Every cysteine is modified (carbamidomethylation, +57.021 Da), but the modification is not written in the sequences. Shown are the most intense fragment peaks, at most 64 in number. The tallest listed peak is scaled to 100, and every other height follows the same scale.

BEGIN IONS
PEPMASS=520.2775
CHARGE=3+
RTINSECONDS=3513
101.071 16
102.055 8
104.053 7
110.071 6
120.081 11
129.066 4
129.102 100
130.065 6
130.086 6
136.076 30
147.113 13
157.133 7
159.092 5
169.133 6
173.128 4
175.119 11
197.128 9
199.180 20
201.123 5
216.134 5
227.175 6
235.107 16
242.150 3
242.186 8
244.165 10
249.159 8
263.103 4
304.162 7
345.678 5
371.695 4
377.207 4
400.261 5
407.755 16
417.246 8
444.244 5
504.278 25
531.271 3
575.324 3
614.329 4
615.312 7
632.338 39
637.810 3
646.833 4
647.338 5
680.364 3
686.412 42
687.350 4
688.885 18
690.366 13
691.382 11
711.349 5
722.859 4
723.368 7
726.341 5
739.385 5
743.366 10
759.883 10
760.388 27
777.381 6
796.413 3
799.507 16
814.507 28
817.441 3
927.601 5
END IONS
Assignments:
* 175.119 = y1
* 304.162 = y2
* 417.246 = y3
* 504.278 = y4
* 632.338 = y5
* 760.388 = y6
* 723.368 = y11²⁺
* 242.186 = b2
* 614.329 = y5-H2O
* 615.312 = y5-NH3
* 743.366 = y6-NH3
* 371.695 = y6-H2O²⁺
* 101.071 = imm(Q)
* 102.055 = imm(E)
* 159.092 = imm(W)
Potential peptides:
#1 IKEWELQQSLER	0.99
Mods: none; Molecular formula: C69H111N19O22; Explained intensity: 27%; Bonds covered: 8 of 11; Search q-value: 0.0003; Neutral mass: 1557.811 Da; Order taken from the database: E3-L6

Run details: The proteins had been digested by trypsin. Recorded with HCD fragmentation (instrument: Orbitrap Exploris 480).